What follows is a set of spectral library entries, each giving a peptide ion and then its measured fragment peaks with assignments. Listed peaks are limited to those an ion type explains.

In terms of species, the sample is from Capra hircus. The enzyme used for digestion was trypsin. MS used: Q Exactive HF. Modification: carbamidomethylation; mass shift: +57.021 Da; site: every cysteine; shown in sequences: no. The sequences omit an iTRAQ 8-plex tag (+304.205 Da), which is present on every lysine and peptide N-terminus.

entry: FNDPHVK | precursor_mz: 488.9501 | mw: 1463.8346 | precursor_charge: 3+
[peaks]
MZ 110.0712 y 100 label immonium H | MZ 207.1242 y 26 label internal PH-CO
MZ 209.1397 y 21 label internal HV-CO | MZ 235.1190 y 74 label internal PH
MZ 237.1349 y 13 label internal HV | MZ 305.2079 y 13 label cleaved tag
MZ 344.2243 y 50 label y3^2+ | MZ 392.7525 y 8 label y4^2+
MZ 424.2840 y 7 label a1 | MZ 451.3143 y 64 label y1
MZ 550.3828 y 52 label y2 | MZ 566.3198 y 22 label b2
MZ 681.3460 y 61 label b3 | MZ 687.4468 y 6 label y3
MZ 778.3991 y 5 label b4
P(correct): 0.98

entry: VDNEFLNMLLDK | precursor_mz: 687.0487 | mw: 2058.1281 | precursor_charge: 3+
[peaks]
MZ 102.0553 y 12 label immonium E | MZ 104.0525 y 39 label immonium M
MZ 305.2087 y 24 label cleaved tag | MZ 404.2767 y 32 label b1
MZ 451.3147 y 44 label y1 | MZ 519.3043 y 24 label b2
MZ 566.3384 y 45 label y2 | MZ 633.3480 y 29 label b3
MZ 679.4301 y 35 label y3 | MZ 734.3940 y 14 label a4
MZ 762.3894 y 100 label b4 | MZ 792.5079 y 9 label y4
MZ 881.4608 y 14 label a5 | MZ 909.4602 y 70 label b5
MZ 1022.5408 y 19 label b6 | MZ 1136.5837 y 43 label b7
P(correct): 0.99

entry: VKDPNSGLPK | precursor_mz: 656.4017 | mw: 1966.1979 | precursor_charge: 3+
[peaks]
MZ 274.6861 y 9 label y2^2+ | MZ 305.2094 y 34 label cleaved tag
MZ 376.2818 y 8 label a1 | MZ 404.2767 y 35 label b1
MZ 418.7906 y 10 label b2^2+ | MZ 451.3159 y 19 label y1
MZ 476.3051 y 100 label b3^2+ | MZ 548.3691 y 73 label y2
MZ 653.8767 y 13 label b7^2+ | MZ 951.6017 y 18 label b3
P(correct): 0.98

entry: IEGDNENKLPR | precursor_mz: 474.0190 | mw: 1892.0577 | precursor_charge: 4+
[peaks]
MZ 102.0549 y 99 label immonium E | MZ 158.0925 y 22 label y1-NH3
MZ 175.1189 y 91 label y1 | MZ 255.1460 y 41 label y2-NH3
MZ 272.1718 y 100 label y2 | MZ 385.2570 y 30 label y3
MZ 418.2935 y 94 label b1 | MZ 466.3055 y 26 label y5^2+
MZ 587.8445 y 21 label y7^2+
P(correct): 0.99

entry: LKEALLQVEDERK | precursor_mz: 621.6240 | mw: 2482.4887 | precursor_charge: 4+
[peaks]
MZ 101.0711 y 18 label immonium Q | MZ 102.0552 y 17 label immonium E
MZ 304.2133 y 16 label y2^2+ | MZ 368.7331 y 100 label y3^2+
MZ 418.2935 y 46 label b1 | MZ 425.7977 y 18 label b2^2+
MZ 451.3135 y 58 label y1 | MZ 490.3234 y 25 label b3^2+
MZ 525.8372 y 53 label b4^2+ | MZ 582.3798 y 36 label b5^2+
MZ 604.3299 y 13 label y7^2+ | MZ 638.9205 y 20 label b6^2+
MZ 702.9559 y 15 label b7^2+ | MZ 736.4606 y 16 label y3
MZ 817.4682 y 13 label y11^2+ | MZ 1207.6592 y 11 label y7
P(correct): 0.99